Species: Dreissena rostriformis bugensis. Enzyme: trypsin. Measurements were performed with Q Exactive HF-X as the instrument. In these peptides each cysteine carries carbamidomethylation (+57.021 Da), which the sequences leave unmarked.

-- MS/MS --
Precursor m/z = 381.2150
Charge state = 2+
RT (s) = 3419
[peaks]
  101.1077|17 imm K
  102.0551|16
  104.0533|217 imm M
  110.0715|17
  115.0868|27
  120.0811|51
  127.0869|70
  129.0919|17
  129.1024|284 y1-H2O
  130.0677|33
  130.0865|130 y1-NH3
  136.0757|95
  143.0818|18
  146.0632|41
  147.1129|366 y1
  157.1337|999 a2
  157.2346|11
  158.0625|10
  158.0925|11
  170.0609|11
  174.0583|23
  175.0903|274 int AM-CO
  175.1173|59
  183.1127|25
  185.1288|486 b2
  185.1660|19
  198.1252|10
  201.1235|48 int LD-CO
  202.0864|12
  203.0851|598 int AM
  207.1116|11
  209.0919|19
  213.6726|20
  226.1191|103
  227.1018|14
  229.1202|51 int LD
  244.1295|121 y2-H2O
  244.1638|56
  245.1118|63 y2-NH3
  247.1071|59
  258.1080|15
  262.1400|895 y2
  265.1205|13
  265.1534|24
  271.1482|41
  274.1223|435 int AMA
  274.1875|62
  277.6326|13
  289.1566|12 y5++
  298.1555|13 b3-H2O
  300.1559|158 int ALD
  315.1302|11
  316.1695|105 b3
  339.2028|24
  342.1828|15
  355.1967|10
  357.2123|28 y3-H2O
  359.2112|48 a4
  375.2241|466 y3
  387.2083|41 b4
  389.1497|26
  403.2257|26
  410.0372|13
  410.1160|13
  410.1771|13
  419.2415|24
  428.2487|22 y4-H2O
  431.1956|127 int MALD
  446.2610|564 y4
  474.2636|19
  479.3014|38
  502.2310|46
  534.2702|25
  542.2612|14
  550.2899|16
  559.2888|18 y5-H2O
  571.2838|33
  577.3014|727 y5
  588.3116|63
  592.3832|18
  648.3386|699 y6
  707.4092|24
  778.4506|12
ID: LAMALDK, probability 99%
PTMs: none
Chemical formula: C33H60N8O10S
Error: +0.2 ppm
Share of listed intensity explained: 84%
Cleavages seen: 6 of 6
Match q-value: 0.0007
Neutral mass: 760.415 Da
Stretches of unproven order: none
Probable second peptide in the scan: EYAADIGFKK, charge 3, m/z 381.20; its peaks: y4 479.3014, y5 592.3832, y6 707.4092, y7 778.4506